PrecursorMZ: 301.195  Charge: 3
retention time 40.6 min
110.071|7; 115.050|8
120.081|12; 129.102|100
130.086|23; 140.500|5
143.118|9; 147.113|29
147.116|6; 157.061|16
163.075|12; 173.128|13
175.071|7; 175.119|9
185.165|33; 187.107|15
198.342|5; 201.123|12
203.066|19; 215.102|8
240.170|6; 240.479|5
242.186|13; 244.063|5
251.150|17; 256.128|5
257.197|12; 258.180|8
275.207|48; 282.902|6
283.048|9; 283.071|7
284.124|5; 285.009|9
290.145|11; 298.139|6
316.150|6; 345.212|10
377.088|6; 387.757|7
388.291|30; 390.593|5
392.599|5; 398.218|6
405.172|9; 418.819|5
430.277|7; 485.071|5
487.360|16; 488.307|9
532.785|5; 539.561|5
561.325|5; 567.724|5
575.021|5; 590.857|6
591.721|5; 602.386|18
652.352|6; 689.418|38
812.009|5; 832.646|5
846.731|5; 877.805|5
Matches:
1) VLSDVIKK | 0.99
PTMs: none
Formula: C41H76N10O12
Theoretical neutral mass: 900.5644 Da
Matched intensity: 49%
Backbone bonds with an ion: 6 of 7
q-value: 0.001
Organism: Chlamydomonas reinhardtii
Measured neutral mass: 900.563 Da
Residues whose order the peaks leave open: V1-L2
Marked peaks: y1 at 147.113 | y2 at 275.207 | y3 at 388.291 | y4 at 487.360 | y5 at 602.386 | y6 at 689.418 | y6^2+ at 345.212 | y1-H2O at 129.102 | y1-NH3 at 130.086 | y2-H2O at 257.197 | y2-NH3 at 258.180 | a2 at 185.165 | int(LSD-H2O) at 298.139 | int(LSD) at 316.150

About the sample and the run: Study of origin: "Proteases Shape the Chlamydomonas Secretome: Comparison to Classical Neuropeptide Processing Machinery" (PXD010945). organism=Chlamydomonas reinhardtii. Experimental condition: material: soluble secretome of mating gametes; extract: SDS-PAGE gel slice, tryptic digest. For digestion, trypsin was used. Run on Orbitrap Fusion.